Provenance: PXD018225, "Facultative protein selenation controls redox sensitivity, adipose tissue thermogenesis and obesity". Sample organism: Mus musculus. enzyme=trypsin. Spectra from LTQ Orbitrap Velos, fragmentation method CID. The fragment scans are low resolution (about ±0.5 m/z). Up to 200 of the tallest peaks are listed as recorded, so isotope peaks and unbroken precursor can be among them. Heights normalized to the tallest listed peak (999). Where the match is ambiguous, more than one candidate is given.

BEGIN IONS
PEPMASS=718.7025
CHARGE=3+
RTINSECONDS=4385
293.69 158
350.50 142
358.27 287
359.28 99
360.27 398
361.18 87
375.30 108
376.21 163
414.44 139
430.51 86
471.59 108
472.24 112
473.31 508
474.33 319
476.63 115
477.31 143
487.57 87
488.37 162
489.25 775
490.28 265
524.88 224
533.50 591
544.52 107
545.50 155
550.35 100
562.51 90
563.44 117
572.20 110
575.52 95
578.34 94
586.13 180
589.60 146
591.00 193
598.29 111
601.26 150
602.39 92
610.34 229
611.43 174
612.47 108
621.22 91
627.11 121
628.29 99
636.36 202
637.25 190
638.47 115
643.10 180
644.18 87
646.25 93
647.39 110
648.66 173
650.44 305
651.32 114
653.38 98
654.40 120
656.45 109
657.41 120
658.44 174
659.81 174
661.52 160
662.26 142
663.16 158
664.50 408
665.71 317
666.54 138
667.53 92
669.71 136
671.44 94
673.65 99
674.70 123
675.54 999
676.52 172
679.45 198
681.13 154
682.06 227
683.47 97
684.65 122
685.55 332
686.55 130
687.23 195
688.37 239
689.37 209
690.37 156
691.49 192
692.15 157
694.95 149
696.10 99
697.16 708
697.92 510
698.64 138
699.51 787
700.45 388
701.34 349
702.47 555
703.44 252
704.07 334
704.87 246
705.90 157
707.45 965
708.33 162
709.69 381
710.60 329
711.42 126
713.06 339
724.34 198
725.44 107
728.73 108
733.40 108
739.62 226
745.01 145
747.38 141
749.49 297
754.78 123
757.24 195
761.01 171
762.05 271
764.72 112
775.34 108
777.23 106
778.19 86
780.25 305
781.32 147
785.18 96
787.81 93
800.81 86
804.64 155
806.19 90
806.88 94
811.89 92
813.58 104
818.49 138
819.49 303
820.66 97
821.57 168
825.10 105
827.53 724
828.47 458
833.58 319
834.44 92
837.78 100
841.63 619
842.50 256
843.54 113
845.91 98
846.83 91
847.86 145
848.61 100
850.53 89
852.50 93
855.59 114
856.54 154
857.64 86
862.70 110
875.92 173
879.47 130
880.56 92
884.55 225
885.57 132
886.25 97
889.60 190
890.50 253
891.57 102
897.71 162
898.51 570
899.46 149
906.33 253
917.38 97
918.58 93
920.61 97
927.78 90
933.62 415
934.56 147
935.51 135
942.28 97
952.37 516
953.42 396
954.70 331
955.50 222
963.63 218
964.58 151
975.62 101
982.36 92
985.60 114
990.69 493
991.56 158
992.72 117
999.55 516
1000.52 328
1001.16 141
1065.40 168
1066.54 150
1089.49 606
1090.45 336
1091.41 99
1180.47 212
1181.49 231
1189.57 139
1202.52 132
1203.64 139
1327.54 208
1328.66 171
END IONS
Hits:
1. [TMT6plex]-QMPLQFDLC[Nethylmaleimide]NHIANR, confident, 99%
Modified residues: a TMT 6/10/11-plex tag on the N-terminus and N-ethylmaleimide on C9 | Formula: C91[13C]4H149N26[15N]O26S2 | Mass error: +6.7 ppm | Share of listed intensity explained: 26% | Taxon: Mus musculus
Peak annotations: b1+ 358.27, b1+ isotope 359.28, y3+ 360.27, y3+ isotope 361.18, y4+ 473.31, b2+ 489.25, b2+ isotope 490.28, y8++ 533.50, b7++ 545.50, y9++ 591.00, y5+ 610.34, y10++ 664.50, b4+ 699.51, b4+ isotope 700.45, p-H2O+++ 713.06, y6+ 724.34, y6+ isotope 725.44, b5+ 827.53, b5+ isotope 828.47, y13++ 833.58, b11++ 841.63, b13++ 933.62, y7+ 952.37, y7+ isotope 953.42, b14++ 990.69, b7+ 1089.49, b7+ isotope 1090.45